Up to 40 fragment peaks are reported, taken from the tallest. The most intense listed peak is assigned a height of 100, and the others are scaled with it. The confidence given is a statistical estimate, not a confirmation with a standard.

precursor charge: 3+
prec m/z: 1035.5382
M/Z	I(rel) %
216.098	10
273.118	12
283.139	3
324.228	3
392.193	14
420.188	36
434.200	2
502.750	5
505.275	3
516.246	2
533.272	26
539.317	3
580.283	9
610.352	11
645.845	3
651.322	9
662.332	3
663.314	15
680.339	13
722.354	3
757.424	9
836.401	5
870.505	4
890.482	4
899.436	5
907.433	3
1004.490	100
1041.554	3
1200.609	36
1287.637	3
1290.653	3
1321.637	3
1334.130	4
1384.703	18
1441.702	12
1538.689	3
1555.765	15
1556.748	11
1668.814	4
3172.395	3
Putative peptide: [+57.0215]-TGGFLFPILSQAFINGPSPVPANAAGGSFGR, 70%
Precursor neutral mass: 3103.593 Da
Assignments:
216.098  b(2)
273.118  b(3)
283.139  int(PAN)
324.228  int(PIL)
392.193  a(4)
420.188  b(4)
434.200  int(SQAF)
502.750  y(11)++
505.275  a(5)
533.272  b(5)
539.317  int(PILSQ)
580.283  y(6)
610.352  int(PILSQA)
651.322  y(7)
662.332  b(6)-H2O
680.339  b(6)
722.354  y(8)
836.401  y(9)
890.482  b(8)
907.433  y(10)
1004.490  y(11)
1200.609  y(13)
1287.637  y(14)
1384.703  y(15)
1441.702  y(16)
1555.765  y(17)
1668.814  y(18)

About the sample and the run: Species sampled: Verticillium dahliae JR2. The proteins had been digested by trypsin. Recorded on Q Exactive HF. Peaks come from MaxQuant's processed lists, in which most multiply charged fragments are given as 1+.